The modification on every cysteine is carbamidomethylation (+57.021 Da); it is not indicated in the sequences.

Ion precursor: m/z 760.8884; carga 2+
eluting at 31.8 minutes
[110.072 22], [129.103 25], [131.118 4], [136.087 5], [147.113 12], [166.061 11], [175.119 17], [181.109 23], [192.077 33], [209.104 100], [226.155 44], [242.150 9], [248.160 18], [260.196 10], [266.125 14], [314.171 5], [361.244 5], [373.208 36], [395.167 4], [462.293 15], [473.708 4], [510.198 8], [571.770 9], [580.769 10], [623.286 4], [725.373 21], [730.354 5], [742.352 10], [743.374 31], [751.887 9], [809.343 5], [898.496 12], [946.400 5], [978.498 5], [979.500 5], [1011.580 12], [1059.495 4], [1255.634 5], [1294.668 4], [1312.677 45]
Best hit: AHGEDLGEHLTLTK
Chance of being right: 0.99
PTMs: none
Molecular formula: C65H105N19O23
Bonds covered: 12 of 13
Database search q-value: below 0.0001
From protein: Adventurous-gliding motility protein Z (aglZ, Q1D823)
Species: Myxococcus xanthus
Fragment assignments: y1 = 147.113; y2 = 248.160; y3 = 361.244; y4 = 462.293; y8 = 898.496; y9 = 1011.580; y11 = 1255.634; y12 = 1312.677; y13++ = 725.373; b2 = 209.104; b3 = 266.125; b4 = 395.167; b5 = 510.198; b6 = 623.286; b8 = 809.343; b9 = 946.400; b9++ = 473.708; b10 = 1059.495; b11++ = 580.769; y1-H2O = 129.103; y12-H2O = 1294.668; b11-H2O++ = 571.770; a2 = 181.109; p-H2O++ = 751.887; Imm-H = 110.072

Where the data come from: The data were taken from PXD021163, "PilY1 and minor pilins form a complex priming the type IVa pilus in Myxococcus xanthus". The biological material was derived from Myxococcus xanthus DK 1622. Digestion protease: trypsin. The experiment used Q Exactive as its mass spectrometer.